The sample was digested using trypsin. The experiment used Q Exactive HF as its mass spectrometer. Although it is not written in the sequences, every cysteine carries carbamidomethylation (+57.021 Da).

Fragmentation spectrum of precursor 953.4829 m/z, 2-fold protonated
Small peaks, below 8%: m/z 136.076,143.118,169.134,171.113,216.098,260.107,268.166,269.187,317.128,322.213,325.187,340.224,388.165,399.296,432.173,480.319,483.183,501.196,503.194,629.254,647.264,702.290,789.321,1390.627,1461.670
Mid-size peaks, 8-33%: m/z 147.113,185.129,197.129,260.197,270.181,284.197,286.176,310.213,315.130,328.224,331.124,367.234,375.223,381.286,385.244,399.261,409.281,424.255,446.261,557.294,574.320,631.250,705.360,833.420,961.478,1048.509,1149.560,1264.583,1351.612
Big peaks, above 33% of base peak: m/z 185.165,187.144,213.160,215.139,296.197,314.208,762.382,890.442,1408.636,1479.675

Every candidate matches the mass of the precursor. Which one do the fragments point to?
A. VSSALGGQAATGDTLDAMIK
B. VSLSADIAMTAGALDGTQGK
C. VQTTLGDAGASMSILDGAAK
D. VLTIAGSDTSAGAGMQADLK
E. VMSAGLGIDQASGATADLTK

D, sequence VLTIAGSDTSAGAGMQADLK. Series b and y, matched ions: 2 for A, 2 for B, 2 for C, 18 for D and 1 for E.

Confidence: 0.99
Explained peaks: {"147.113": "y1", "185.129": "int(IA)", "185.165": "a2", "187.144": "int(LT-CO)", "197.129": "int(LT-H2O)", "213.160": "b2", "215.139": "int(LT)", "216.098": "int(AGS)", "260.107": "int(MQ)", "260.197": "y2", "268.166": "int(TIA-H2O)", "286.176": "int(TIA)", "296.197": "b3-H2O", "310.213": "int(LTI-H2O)", "314.208": "b3", "315.130": "int(QAD)", "317.128": "int(GMQ)", "328.224": "int(LTI)", "331.124": "int(AGSD)", "375.223": "y3", "388.165": "int(AGMQ)", "399.261": "int(LTIA)", "409.281": "b4-H2O", "446.261": "y4", "480.319": "b5-H2O", "557.294": "y5-NH3", "574.320": "y5", "705.360": "y6", "762.382": "y7", "833.420": "y8", "890.442": "y9", "961.478": "y10", "1048.509": "y11", "1149.560": "y12", "1264.583": "y13", "1351.612": "y14", "1390.627": "y15-H2O", "1408.636": "y15", "1461.670": "y16-H2O", "1479.675": "y16"}